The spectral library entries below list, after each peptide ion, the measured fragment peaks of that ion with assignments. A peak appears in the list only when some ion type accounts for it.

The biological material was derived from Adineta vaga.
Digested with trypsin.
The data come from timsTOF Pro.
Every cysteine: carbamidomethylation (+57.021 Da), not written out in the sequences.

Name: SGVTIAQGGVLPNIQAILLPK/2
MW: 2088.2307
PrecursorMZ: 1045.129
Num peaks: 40
244.1667 20 y2
327.1667 17 b4-H2O
345.1775 22 b4
357.2499 26 y3
430.2664 16 a5
440.2532 39 b5-H2O
458.2633 35 b5
470.3361 22 y4
501.3053 19 a6
511.2901 35 b6-H2O
524.2805 15 int. PNIQA
529.2988 53 b6
583.4172 12 y5
610.3928 13 y11^2
637.3658 17 int. PNIQAI
639.3432 19 b7-H2O
640.3367 9 b7-NH3
654.4600 7 y6
657.3560 60 b7
696.3690 9 b8-H2O
714.3750 46 b8
753.3864 13 b9-H2O
771.3994 36 b9
780.9767 15 y15^2
782.5117 33 y7
816.4967 17 y16^2
842.4747 27 a10
852.4677 9 b10-H2O
853.4478 20 b10-NH3
870.4700 94 b10
873.0421 13 y17^2
955.5594 7 a11
965.5404 20 b11-H2O
983.5547 83 b11
1036.6183 16 precursor-NH3^2
1106.6929 100 y10
1219.7748 49 y11
1318.8499 10 y12
1375.8649 13 y13
1432.8910 20 y14
Reliability: high, 99%

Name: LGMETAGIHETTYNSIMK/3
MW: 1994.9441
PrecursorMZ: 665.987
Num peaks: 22
431.1930 7 b4
478.2700 5 y4
585.2745 7 b6-H2O
592.3143 4 y5
609.2872 5 y16^3
612.2864 11 y10^2
659.9833 6 precursor-H2O^3
660.3058 7 b7
697.3472 15 y12^2
697.8441 24 y12^2 M+1
732.8599 19 y13^2
783.3856 43 y14^2
839.4034 11 y7-NH3
847.9055 36 y15^2
848.4058 57 y15^2 M+1
856.4240 9 y7
913.4254 30 y16^2
932.9276 10 y17-H2O^2
941.9374 100 y17^2
957.4731 9 y8
1086.5155 4 y9
1223.5752 7 y10
Reliability: high, 99%

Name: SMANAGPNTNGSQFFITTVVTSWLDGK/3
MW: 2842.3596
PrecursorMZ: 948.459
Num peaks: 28
319.1608 16 y3
401.2413 4 int. TTVV
404.1632 11 b4
432.2473 11 y4
457.1862 3 b5-H2O
458.1679 4 b5-NH3
475.1983 18 b5
515.1932 5 b6-NH3
532.2175 8 b6
553.2989 3 y10^2
603.8234 14 y11^2
618.3285 21 y5
660.3721 4 y12^2
705.3559 44 y6
743.3174 6 b8
806.4037 62 y7
844.3620 8 b9
905.4733 100 y8
942.4518 6 precursor-H2O^3
958.4099 5 b10
1004.5413 31 y9
1105.5894 26 y10
1185.0955 9 y22^2
1206.6345 36 y11
1230.5186 9 b13
1319.7212 11 y12
1377.5853 5 b14
1524.6526 4 b15
Reliability: high, 99%